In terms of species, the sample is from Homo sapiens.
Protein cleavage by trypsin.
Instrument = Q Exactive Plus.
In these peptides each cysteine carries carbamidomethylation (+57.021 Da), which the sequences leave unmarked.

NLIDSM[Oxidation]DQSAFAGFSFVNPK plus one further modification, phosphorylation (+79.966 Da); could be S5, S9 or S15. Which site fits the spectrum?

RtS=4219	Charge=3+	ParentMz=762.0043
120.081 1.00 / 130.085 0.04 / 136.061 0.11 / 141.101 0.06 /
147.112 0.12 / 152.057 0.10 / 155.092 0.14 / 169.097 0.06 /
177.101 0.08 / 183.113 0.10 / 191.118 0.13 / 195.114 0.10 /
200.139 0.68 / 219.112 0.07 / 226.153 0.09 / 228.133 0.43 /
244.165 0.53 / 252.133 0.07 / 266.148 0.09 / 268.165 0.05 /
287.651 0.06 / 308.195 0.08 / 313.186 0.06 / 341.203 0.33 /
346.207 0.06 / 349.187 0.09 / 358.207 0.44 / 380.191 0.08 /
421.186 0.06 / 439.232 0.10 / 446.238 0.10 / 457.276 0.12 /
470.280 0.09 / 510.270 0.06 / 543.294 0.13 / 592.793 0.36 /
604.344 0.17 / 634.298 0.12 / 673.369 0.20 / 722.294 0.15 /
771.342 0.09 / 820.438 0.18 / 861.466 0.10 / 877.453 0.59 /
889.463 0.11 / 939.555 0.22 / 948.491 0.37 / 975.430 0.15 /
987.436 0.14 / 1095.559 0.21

For y6 at 771.342 and y8 at 975.430, S15 gives a match and placement on S9 gives none. y6 at 771.342 and y8 at 975.430: consistent with S15, not with S5. So it is S15: NLIDSM[Oxidation]DQSAFAGFS[Phospho]FVNPK.

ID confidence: 99%
Peak labels: y1 (147.112); y2 (244.165); y3 (358.207); y4 (457.276); y5 (604.344); y6 (771.342); y8 (975.430); b2 (228.133); y1-17 (130.085); y2-18 (226.153); y6-98 (673.369); y7-98 (820.438); y8-98 (877.453); y8-98^2 (439.232); y9-98 (948.491); y10-98 (1095.559); a2 (200.139); internal-AF-28 (191.118); internal-AF (219.112); imm F (120.081)